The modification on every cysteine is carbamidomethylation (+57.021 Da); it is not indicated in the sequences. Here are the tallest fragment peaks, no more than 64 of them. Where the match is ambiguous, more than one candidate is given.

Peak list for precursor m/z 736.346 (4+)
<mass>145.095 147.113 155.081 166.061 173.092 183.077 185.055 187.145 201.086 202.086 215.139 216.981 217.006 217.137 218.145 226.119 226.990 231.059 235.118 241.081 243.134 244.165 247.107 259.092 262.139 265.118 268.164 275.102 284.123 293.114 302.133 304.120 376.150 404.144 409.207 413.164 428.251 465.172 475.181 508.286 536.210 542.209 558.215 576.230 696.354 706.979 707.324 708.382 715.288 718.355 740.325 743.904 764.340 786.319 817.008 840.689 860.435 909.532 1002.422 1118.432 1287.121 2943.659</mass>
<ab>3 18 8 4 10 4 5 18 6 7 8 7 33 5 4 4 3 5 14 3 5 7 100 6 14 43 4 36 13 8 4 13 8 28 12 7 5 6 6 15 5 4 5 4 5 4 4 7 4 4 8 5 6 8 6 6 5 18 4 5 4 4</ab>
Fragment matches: {"147.11": "y1", "244.17": "y2", "428.25": "y4", "708.38": "y14^2+", "715.29": "b6", "743.90": "y15^2+", "786.32": "b7", "909.53": "y9"}
What it could be:
1. VEEDNQAPGEEEEAPSNAHPLASLPSPK: very likely
Modifications: none | Molecular formula: C124H192N34O49 | Calculated mass: 2941.3577 Da | Matched intensity: 11% | Backbone bonds with an ion: 8 of 27 | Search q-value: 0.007 | Neutral mass: 2941.355 Da

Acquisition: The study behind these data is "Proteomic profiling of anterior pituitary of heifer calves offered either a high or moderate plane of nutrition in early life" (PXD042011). Taxon: Bos taurus. Sample conditions: material: anterior pituitary; treatment: high plane of nutrition; time: 21 weeks of age. The protein sample was treated with trypsin for digestion. The instrument was Q Exactive HF, and the fragmentation method was HCD.